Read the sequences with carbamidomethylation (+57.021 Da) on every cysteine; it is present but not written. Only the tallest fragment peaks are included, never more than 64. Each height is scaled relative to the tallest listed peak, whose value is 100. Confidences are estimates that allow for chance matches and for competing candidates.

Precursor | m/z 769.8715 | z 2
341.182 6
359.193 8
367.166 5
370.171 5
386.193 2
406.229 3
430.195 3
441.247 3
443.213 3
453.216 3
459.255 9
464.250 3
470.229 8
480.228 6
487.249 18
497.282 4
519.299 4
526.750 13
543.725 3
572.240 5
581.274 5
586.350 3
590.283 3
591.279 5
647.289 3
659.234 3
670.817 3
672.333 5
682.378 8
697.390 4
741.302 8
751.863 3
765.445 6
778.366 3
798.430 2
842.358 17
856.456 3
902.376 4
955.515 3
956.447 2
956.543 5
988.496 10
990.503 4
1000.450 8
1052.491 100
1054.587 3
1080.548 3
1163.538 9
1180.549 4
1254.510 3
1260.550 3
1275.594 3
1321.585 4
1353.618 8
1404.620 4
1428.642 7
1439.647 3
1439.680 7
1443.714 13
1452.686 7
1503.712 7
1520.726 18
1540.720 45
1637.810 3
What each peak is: 341.182 (b4-H2O), 359.193 (b4), 459.255 (a5), 470.229 (b5-NH3), 480.228 (y3), 487.249 (b5), 526.750 (y8²⁺), 581.274 (y4), 697.390 (b7), 741.302 (y5), 798.430 (b8), 842.358 (y6), 988.496 (y8-CH4SO), 1052.491 (y8), 1163.538 (y9-NH3), 1180.549 (y9), 1321.585 (y11-NH3), 1439.680 (y12)
Interpretation: VTGTQPITCTWM[Oxidation]K
Confidence: 0.98
Could also be: none
Mass error: +1.0 ppm
Protein: Myosin light chain kinase, smooth muscle (MYLK, Q15746)
Residues the ladder does not order: T2-T4, P6-I7, W11-K13

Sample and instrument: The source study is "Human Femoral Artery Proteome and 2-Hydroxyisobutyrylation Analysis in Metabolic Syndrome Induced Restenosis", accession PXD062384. The origin of the sample is Homo sapiens. The proteins underwent trypsin digestion. Spectra were acquired on timsTOF Pro. Multiply charged fragments may be listed at their singly charged m/z, since the data were charge-deconvoluted.